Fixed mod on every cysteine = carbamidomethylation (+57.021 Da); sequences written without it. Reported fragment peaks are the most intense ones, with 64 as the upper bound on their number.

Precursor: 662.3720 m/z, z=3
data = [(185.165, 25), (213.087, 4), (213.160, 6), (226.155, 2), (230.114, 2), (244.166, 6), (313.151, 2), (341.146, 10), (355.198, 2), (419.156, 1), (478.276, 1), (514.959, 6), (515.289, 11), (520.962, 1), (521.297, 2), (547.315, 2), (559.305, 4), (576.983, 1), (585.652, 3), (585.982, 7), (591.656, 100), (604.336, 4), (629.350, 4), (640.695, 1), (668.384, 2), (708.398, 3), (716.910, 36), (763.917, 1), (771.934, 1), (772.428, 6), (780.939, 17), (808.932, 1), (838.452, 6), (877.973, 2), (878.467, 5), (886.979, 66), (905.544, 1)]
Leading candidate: VIPDQPKNSTPVHLRQR
Reliability: very strong, 99%
Other contenders: nothing close
Modified residues: none
Share of listed intensity explained: 87%
From protein: NADH-ubiquinone oxidoreductase (CTHT_0010950, G0S0R3)
Species: Chaetomium thermophilum
Precursor neutral mass: 1984.094 Da
Peak annotations: 905.544 -> y7, 547.315 -> y9(2+), 604.336 -> y10(2+), 668.384 -> y11(2+), 716.910 -> y12(2+), 780.939 -> y13(2+), 838.452 -> y14(2+), 559.305 -> y14(3+), 886.979 -> y15(2+), 591.656 -> y15(3+), 629.350 -> y16(3+), 213.160 -> b2, 763.917 -> b14(2+), 708.398 -> y12-NH3(2+), 771.934 -> y13-H2O(2+), 772.428 -> y13-NH3(2+), 877.973 -> y15-H2O(2+), 878.467 -> y15-NH3(2+), 185.165 -> a2, 213.087 -> int(PD), 226.155 -> int(PK), 341.146 -> int(PDQ)

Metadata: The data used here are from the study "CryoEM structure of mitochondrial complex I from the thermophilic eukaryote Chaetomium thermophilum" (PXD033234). The sample material stems from Thermochaetoides thermophila. Sample conditions: material: purified mitochondrial complex I. The digestion used trypsin. Setup: Orbitrap Fusion Lumos, HCD.